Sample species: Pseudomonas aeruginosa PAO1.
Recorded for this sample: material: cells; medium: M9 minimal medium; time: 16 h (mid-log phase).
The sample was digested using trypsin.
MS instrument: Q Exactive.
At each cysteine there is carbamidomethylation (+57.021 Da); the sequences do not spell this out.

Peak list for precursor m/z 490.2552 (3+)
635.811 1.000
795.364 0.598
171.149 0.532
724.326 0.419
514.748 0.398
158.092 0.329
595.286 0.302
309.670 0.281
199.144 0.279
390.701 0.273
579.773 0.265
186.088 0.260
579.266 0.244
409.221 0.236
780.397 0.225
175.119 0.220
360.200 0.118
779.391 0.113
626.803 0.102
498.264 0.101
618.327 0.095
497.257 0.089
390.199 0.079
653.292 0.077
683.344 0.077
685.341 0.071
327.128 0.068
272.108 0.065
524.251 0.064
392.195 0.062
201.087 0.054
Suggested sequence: VVLEGHTDERGTR, 0.99
Calculated monoisotopic mass: 1467.7430 Da
Matched intensity: 54%
Bond coverage: 6 of 12
From protein: Peptidoglycan-associated lipoprotein (pal, Q9I4Z4)
Residues: 98-110
Taxon: Pseudomonas aeruginosa
Observed mass: 1467.744 Da
Order not fixed by the main ion series: G5-D8, E9-T12
Peak identities: 158.09 -> y1-NH3, 171.15 -> a2, 175.12 -> y1, 199.14 -> b2, 309.67 -> y5^2, 514.75 -> y9^2, 579.27 -> y10^2, 579.77 -> y10^2+i, 618.33 -> y5, 626.80 -> y11-H2O^2, 635.81 -> y11^2, 685.34 -> y12^2
Probably mixed in: NAAEADAYR, charge 2, m/z 490.73; its peaks: 186.09 -> b2, 409.22 -> y3, 595.29 -> y5, 724.33 -> y6, 795.36 -> y7